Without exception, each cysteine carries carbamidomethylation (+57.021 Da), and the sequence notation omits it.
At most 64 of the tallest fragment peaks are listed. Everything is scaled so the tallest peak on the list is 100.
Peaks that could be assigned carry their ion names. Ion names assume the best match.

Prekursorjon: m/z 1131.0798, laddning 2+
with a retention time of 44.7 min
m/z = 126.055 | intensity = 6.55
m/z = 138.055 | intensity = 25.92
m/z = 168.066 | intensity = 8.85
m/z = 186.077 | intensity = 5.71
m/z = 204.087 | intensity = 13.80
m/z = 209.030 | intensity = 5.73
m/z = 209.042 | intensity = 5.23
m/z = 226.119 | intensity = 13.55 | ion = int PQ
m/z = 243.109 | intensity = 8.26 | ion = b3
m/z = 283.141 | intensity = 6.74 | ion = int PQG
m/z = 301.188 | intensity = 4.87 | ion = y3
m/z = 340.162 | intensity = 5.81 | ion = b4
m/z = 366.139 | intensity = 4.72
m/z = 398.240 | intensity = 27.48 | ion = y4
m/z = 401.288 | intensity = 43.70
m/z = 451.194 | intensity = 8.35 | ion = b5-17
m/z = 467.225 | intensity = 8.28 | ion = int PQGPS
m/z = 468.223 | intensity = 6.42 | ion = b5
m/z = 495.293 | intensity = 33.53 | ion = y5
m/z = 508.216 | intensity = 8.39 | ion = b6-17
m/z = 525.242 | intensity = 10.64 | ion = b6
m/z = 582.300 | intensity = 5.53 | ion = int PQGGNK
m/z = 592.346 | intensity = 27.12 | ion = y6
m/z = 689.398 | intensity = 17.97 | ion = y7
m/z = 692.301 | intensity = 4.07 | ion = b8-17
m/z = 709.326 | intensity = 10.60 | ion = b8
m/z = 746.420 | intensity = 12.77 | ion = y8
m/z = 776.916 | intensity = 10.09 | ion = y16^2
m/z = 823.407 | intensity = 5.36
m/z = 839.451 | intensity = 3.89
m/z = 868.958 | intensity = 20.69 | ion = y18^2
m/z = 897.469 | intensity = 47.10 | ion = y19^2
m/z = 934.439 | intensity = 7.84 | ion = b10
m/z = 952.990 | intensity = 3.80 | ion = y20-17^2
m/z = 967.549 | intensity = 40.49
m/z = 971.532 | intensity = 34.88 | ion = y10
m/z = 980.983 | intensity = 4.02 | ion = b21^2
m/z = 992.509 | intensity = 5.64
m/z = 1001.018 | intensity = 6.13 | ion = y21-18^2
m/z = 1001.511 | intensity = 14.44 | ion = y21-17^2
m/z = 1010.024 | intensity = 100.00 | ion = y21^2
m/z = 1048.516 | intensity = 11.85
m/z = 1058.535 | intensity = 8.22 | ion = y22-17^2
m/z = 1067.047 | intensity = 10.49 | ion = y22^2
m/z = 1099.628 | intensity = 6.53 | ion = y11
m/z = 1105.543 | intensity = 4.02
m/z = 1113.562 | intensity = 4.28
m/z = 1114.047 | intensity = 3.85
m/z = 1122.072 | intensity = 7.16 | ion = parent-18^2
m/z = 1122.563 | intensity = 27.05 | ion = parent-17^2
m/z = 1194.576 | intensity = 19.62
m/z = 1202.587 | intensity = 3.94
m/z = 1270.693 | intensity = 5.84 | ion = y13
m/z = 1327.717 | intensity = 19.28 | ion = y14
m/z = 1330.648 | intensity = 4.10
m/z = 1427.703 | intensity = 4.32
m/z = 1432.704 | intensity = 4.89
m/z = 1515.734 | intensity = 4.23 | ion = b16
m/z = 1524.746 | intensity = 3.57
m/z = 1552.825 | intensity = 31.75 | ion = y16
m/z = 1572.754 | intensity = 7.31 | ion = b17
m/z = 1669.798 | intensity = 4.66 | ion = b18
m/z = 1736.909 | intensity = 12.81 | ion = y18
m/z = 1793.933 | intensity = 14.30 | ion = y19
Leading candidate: AGNPQGPSPQGGNKPQGPPPPPGK
Conf.: 99%
Formula: C98H153N31O31
Calculated mass: 2260.1349 Da
Share of listed intensity explained: 72%
Bonds covered: 16 of 23
Protein's organism: Homo sapiens
Order not fixed by the main ion series: A1-G2, P7-S8, P9-Q10, G12-N13, P15-Q16, P22-K24

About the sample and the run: The sample is from Homo sapiens. Conditions of this sample: material: stimulated saliva; extract: LysC and trypsin digest; method: nano-LC C18 reversed phase, Q Exactive HF, top12 DDA HCD. MS/MS fragmentation: HCD.